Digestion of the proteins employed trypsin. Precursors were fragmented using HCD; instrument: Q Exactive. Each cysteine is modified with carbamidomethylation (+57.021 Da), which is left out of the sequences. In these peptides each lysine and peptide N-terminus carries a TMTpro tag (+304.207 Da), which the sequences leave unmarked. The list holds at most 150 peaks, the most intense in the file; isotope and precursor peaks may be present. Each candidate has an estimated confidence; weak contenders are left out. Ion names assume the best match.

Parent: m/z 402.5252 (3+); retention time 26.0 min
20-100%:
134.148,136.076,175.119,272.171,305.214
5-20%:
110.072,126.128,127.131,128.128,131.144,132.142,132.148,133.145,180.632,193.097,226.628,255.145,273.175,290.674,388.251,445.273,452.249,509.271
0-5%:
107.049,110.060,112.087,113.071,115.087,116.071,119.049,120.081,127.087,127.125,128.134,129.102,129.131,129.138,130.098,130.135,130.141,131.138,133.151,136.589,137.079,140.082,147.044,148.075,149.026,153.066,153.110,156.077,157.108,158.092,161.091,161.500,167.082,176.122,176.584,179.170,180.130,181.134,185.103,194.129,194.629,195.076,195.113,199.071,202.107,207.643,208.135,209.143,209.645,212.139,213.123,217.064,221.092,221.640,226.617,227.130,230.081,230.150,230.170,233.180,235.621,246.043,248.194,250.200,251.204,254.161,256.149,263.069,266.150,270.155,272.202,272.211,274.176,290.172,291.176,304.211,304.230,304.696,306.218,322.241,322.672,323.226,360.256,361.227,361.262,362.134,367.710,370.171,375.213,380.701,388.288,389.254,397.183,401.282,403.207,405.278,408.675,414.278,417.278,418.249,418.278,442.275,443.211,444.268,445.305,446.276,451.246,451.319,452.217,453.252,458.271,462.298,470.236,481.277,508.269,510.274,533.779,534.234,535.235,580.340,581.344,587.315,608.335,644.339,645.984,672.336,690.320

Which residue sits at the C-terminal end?
Arginine, i.e. R.

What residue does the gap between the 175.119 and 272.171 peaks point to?
The observed gap, 97.052, agrees with the residue mass of proline (P), 97.053.

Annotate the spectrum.
175.119  y1+
272.171  y2+
136.589  y2++
534.234  y4+
452.249  b1+
509.271  b2+
672.336  b3+
157.108  y1-H2O+
158.092  y1-NH3+
254.161  y2-H2O+
255.145  y2-NH3+
370.171  y3-NH3+
470.236  y4-CH4SO+
690.320  y6-CH4SO+
445.273  b2-CH4SO+
608.335  b3-CH4SO+
481.277  a2+
644.339  a3+
193.097  internal GY-CO
221.092  internal GY
263.069  internal M[Oxidation]D
112.087  Imm-R-NH3
136.076  Imm-Y
305.214  whole tag
126.128  tag reporter
127.125  tag reporter
127.131  tag reporter
128.128  tag reporter
128.134  tag reporter
129.131  tag reporter
129.138  tag reporter
130.135  tag reporter
130.141  tag reporter
131.138  tag reporter
131.144  tag reporter
132.142  tag reporter
132.148  tag reporter
133.145  tag reporter
133.151  tag reporter
134.148  tag reporter
137.079  Imm-Y iso1
176.122  y1+ iso1
256.149  y2-NH3+ iso1
273.175  y2+ iso1
274.176  y2+ iso2
306.218  whole tag iso1
446.276  b2-CH4SO+ iso1
453.252  b1+ iso1
510.274  b2+ iso1
535.235  y4+ iso1

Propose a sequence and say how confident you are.
M[Oxidation]GYM[Oxidation]DPR, probability 0.98